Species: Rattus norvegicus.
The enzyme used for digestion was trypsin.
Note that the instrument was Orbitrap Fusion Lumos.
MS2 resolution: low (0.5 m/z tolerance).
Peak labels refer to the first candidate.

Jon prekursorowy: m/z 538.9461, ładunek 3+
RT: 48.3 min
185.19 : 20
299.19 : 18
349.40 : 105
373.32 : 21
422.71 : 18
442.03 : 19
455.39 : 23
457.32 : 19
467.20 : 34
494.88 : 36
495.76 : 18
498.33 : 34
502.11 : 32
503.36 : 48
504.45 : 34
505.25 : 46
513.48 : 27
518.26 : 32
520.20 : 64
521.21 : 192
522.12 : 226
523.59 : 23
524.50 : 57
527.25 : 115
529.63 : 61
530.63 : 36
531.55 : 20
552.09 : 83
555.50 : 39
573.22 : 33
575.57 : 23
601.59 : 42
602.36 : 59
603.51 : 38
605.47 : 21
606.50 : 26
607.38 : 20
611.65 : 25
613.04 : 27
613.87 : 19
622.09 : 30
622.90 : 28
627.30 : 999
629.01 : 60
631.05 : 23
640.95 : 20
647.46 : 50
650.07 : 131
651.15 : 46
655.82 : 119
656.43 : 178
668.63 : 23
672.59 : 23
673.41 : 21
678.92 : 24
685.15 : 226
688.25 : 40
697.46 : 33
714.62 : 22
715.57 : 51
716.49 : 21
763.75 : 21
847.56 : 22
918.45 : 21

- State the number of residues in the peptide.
  17 residues.

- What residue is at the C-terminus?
  R, that is, arginine.

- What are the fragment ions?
  - 373.32: y_3 +TPR
- 697.46: y_6 +PNI
- 349.40: y_6++
- 494.88: y_9++ +GSF
- 552.09: y_11++ +GG
- 650.07: y_13++ +PV
- 685.15: y_14++ +A
- 627.30: b_8
- 918.45: b_11 +GSF

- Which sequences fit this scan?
  GSTAPVGGGSFPNITPR, 0.99

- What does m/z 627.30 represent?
  m/z 627.30 is due to b_8, that is, the first 8 residues (GSTAPVGG), charge 1+.

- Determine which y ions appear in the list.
  y3, y6, y9, y11, y13 and y14.

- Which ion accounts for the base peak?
  m/z 627.30 corresponds to b_8, i.e. the first 8 residues (GSTAPVGG), charge 1+.

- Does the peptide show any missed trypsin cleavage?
  No missed cleavages.